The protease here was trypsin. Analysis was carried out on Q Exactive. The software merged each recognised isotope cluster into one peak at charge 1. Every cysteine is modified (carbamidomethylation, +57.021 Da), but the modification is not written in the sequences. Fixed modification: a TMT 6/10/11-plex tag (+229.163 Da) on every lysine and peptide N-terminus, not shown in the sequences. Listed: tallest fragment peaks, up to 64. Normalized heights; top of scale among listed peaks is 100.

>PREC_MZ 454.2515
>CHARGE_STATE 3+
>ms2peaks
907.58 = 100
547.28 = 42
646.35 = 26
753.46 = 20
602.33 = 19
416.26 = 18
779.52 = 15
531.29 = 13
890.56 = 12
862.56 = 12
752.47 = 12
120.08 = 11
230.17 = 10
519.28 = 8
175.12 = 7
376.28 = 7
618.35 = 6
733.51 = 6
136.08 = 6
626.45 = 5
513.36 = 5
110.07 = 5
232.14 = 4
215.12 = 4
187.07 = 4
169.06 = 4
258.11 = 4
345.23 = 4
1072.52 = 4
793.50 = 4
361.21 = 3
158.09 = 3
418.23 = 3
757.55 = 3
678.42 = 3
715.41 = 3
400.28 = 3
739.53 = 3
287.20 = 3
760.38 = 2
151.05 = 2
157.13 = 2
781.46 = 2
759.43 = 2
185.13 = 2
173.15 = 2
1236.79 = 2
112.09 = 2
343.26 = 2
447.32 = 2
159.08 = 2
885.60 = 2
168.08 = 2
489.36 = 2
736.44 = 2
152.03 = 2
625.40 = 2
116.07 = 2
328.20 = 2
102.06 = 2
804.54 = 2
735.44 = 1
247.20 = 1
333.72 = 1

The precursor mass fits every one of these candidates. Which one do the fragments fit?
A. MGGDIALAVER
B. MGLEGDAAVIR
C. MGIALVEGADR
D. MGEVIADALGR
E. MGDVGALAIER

D fits best.

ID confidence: 99%
Identified fragments: 102.06 is immonium E | 112.09 is immonium R-NH3 | 158.09 is y1-NH3 | 175.12 is y1 | 215.12 is y2-NH3 | 230.17 is whole tag | 232.14 is y2 | 258.11 is internal-ADA | 328.20 is y3-NH3 | 345.23 is y3 | 361.21 is b1 | 416.26 is y4 | 418.23 is b2 | 519.28 is a3 | 531.29 is y5 | 547.28 is b3 | 602.33 is y6 | 618.35 is a4 | 646.35 is b4 | 715.41 is y7 | 759.43 is b5